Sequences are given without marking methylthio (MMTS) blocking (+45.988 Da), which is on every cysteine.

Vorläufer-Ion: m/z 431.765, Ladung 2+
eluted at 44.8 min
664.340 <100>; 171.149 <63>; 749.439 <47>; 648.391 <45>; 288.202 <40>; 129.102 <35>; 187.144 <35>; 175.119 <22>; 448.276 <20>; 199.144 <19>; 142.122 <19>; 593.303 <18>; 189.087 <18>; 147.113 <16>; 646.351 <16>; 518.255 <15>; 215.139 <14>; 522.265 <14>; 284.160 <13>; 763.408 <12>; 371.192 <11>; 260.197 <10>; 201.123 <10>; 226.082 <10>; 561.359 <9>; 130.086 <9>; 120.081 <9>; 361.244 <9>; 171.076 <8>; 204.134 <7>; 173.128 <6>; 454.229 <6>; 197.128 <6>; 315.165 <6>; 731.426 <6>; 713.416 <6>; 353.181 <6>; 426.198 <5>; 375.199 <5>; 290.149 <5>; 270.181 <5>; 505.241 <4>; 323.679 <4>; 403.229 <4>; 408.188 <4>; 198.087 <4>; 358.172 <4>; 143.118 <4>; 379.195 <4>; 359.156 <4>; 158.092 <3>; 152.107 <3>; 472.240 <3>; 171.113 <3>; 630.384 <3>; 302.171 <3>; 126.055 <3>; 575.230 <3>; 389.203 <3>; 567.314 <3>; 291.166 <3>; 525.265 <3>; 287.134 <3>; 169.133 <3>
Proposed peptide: ITSISTLK - firm, 99%
Modifications: none; Molecular formula: C38H71N9O13; Bond coverage: 7 of 7; Species: Marchantia polymorpha; Neutral mass: 861.515 Da; Order not fixed by the main ion series: none
Peak assignments: 147.11 y1, 260.20 y2, 361.24 y3, 448.28 y4, 561.36 y5, 648.39 y6, 749.44 y7, 215.14 b2, 302.17 b3, 129.10 y1-H2O, 130.09 y1-NH3, 630.38 y6-H2O, 731.43 y7-H2O, 197.13 b2-H2O, 284.16 b3-H2O, 187.14 a2, 389.20 internal TSIS

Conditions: Material from Marchantia polymorpha was analysed. The enzyme used for digestion was trypsin. Fragmentation was carried out by HCD, with Orbitrap Exploris 480 as the instrument.